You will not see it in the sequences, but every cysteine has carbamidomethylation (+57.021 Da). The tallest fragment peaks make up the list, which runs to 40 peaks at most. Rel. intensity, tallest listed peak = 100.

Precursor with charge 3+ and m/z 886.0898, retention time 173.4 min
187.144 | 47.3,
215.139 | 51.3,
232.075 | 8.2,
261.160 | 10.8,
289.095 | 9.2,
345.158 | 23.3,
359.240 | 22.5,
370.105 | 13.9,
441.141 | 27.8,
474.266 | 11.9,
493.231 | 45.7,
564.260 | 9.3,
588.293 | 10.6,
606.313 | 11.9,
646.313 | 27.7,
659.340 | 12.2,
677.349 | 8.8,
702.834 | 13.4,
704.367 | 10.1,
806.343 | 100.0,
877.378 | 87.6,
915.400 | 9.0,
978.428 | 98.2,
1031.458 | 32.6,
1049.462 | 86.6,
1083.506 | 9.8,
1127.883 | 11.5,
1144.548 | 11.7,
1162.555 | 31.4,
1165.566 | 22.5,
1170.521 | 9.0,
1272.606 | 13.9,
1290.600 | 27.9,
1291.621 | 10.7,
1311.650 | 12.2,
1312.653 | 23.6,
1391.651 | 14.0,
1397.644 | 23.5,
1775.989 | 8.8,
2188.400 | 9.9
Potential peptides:
1. TIYDIAWCQLTGALATACGDDAIR via the M+1 peak [0.80]
2. TIYDIAWCQ[Deamidated]LTGALATACGDDAIR [0.10]
Organism: Homo sapiens
Neutral mass: 2655.248 Da (M+1 peak)
Assignments, assuming the first: 359.24 y3 | 474.27 y4 | 646.31 y6 | 806.34 y7 | 877.38 y8 | 978.43 y9 | 1049.46 y10 | 1162.56 y11 | 1290.60 y13 | 1391.65 y14 | 215.14 b2 | 493.23 b4 | 606.31 b5 | 677.35 b6 | 1031.46 y10-H2O | 1144.55 y11-H2O | 1272.61 y13-H2O | 659.34 b6-H2O | 187.14 a2 | 232.08 int AC | 289.10 int CQ

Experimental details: Taxon: Homo sapiens. Experimental condition: material: cell lysate tryptic digest; method: 1D RP UHPLC-MS/MS, 180 min gradient. Proteolysis: trypsin. Ion dissociation was performed by HCD.